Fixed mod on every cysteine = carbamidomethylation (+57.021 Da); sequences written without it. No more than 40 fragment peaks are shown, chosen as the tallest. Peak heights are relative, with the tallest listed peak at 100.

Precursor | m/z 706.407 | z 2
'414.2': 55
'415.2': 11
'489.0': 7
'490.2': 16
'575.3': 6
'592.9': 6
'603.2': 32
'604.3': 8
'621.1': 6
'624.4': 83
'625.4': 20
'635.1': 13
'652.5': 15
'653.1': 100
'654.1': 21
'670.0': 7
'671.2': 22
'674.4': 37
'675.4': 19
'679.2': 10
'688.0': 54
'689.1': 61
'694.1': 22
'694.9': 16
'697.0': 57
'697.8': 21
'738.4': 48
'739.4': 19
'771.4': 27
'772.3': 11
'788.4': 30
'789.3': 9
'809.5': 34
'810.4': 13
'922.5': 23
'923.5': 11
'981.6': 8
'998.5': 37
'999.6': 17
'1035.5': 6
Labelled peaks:
y4 414.2
y6 +PL 624.4
y7 +N 738.4
y8 +A 809.5
y9 +L 922.5
y10 +L 1035.5
b5 490.2
b6 +L 603.2
b7 +A 674.4
b8 +N 788.4
b10 +PL 998.5
b8-17 771.4
b10-17 981.6
a6 575.3
y4 13C 415.2
b6 13C 604.3
y6 13C 625.4
b7 13C 675.4
y7 13C 739.4
b8-17 13C 772.3
b8 13C 789.3
y8 13C 810.4
y9 13C 923.5
b10 13C 999.6
Hits: {"AYAALLANPLPAAR": "99%"}
Matched intensity: 57%
Protein: Uncharacterized protein (CHLRE_07g324000v5, A0A2K3DJ82)
Protein positions: 1254-1267
Measured neutral mass: 1410.799 Da
Order taken from the database: A1-A4, P9-L10, P11-R14

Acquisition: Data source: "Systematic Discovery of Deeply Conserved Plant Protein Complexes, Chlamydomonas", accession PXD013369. Sample: Chlamydomonas reinhardtii. Cleaved with trypsin. The fragment scans are low resolution (about ±0.5 m/z).